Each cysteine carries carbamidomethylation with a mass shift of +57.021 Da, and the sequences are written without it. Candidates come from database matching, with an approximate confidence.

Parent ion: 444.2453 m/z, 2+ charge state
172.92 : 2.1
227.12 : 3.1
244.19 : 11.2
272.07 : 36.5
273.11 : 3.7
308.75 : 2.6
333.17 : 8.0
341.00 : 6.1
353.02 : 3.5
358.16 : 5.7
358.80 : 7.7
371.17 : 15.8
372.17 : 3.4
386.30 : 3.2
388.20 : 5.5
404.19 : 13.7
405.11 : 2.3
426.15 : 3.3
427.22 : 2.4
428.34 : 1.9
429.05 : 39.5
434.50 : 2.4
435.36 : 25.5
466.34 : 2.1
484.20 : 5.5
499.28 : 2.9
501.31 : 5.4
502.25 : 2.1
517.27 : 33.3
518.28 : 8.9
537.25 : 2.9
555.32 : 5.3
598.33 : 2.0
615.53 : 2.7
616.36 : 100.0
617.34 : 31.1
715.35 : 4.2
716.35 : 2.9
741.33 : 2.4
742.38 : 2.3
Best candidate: DGVVLAGEK
Assignment confidence: 0.99
Modified residues: none
Theoretical neutral mass: 886.4760 Da
Precursor error: +0.1 ppm
Bonds covered: 6 of 8
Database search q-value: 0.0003
Annotation:
y3	333.17
y4	404.19
y5	517.27
y6	616.36
y6 2+	308.75
y7	715.35
y7 2+	358.16
b3	272.07
b4	371.17
b5	484.20
b6	555.32
b8	741.33
y5-H2O	499.28
y6-H2O	598.33
b5-H2O	466.34
b6-H2O	537.25
a3	244.19
precursor-H2O 2+	435.36
b4 isotope	372.17
y4 isotope	405.11
y5 isotope	518.28
y6 isotope	617.34

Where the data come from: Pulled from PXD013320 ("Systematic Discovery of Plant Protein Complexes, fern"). Source organism: Ceratopteris richardii. Conditions of this sample: run type: fraction series; material: frond extract; extract: native extract, size exclusion chromatography. The sample was digested using trypsin. Recorded on Orbitrap Fusion. Low-resolution MS/MS; allow 0.5 m/z on fragment masses.